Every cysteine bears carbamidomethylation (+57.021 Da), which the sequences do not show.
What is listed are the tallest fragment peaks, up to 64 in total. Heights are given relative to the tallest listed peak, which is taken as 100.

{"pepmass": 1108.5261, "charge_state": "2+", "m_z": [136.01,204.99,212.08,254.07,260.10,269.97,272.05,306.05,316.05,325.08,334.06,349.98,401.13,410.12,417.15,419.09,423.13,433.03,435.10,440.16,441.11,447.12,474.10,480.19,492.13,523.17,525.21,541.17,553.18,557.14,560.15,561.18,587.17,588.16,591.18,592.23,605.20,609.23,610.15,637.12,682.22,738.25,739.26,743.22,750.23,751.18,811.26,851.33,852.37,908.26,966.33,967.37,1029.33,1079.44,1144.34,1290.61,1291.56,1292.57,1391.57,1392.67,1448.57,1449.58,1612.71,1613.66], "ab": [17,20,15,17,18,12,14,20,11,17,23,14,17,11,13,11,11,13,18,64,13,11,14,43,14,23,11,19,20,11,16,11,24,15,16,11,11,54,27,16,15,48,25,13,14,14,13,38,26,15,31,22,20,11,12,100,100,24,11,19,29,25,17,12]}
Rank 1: LGTM[+15.9949]GEYGTPNIDIEEGYIK
ID confidence: 99%
Monoisotopic mass: 2215.0355 Da
Share of listed intensity explained: 56%
Backbone bonds with an ion: 14 of 19
Organism: Trichodesmium erythraeum
Neutral mass: 2215.038 Da
Residues whose order the peaks leave open: L1-T3, G5-E6, P10-N11, I19-K20
Labelled peaks: [(136.01, "Y immonium"), (254.07, "b3-18"), (260.10, "y2"), (272.05, "b3"), (401.13, "b4-18"), (419.09, "b4"), (423.13, "y3"), (480.19, "y4"), (587.17, "b6-18"), (591.18, "y5-18"), (605.20, "b6"), (609.23, "y5"), (610.15, "y5 isotope"), (738.25, "y6"), (739.26, "y6 isotope"), (750.23, "b7-18"), (851.33, "y7"), (852.37, "y7 isotope"), (908.26, "b9-18"), (966.33, "y8"), (967.37, "y8 isotope"), (1079.44, "y9"), (1290.61, "y11"), (1291.56, "y11 isotope"), (1391.57, "y12"), (1448.57, "y13"), (1449.58, "y13 isotope")]

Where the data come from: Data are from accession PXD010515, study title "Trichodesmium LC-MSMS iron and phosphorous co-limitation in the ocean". Sample species: Trichodesmium erythraeum IMS101. Conditions of this sample: strain: IMS101. Digestion: trypsin. The instrument used was Orbitrap Fusion. Fragments were measured at unit resolution, so match them within 0.5 m/z.